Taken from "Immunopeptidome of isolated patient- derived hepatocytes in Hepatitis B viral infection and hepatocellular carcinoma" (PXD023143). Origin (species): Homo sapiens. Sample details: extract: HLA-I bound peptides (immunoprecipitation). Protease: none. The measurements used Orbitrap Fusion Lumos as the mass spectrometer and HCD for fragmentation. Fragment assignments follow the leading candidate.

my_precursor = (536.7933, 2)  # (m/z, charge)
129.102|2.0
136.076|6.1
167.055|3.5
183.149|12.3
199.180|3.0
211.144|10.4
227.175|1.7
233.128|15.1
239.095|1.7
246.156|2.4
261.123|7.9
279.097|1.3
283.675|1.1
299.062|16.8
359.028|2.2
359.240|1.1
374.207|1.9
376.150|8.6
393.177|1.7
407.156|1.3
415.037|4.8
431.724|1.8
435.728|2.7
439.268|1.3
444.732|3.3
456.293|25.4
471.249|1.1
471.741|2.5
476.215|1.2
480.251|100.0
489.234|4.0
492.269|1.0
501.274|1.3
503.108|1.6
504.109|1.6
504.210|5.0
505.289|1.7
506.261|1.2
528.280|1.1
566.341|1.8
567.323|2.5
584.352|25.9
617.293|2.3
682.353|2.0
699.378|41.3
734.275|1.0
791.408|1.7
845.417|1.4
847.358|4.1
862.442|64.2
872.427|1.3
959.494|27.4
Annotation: {"246.16": "y2+ +RA", "359.24": "y3+ +L", "456.29": "y4+ +P", "584.35": "y5+ +Q", "699.38": "y6+ +D", "862.44": "y7+ +Y", "431.72": "y7++", "959.49": "y8+ +P", "480.25": "y8++", "211.14": "b2+ +LP", "374.21": "b3+ +Y", "489.23": "b4+ +D", "617.29": "b5+ +Q", "492.27": "b8++ +PLR", "439.27": "y4-NH3+", "567.32": "y5-NH3+", "682.35": "y6-NH3+", "845.42": "y7-NH3+", "471.25": "y8-H2O++", "471.74": "y8-NH3++", "183.15": "a2+", "528.28": "prec-NH3++", "233.13": "int. PY-CO", "261.12": "int. PY", "279.10": "int. YD", "376.15": "int. PYD", "407.16": "int. YDQ", "504.21": "int. PYDQ", "136.08": "imm(Y)"}
Peptide: LPYDQPLRA, probability 99%
PTMs: none; Monoisotopic mass: 1071.5713 Da; Intensity explained: 86%; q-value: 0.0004; Protein match: Probable serine carboxypeptidase CPVL (CPVL, Q9H3G5); Residues: 450-458; Species: Homo sapiens; Observed mass: 1071.572 Da; Order taken from the database: none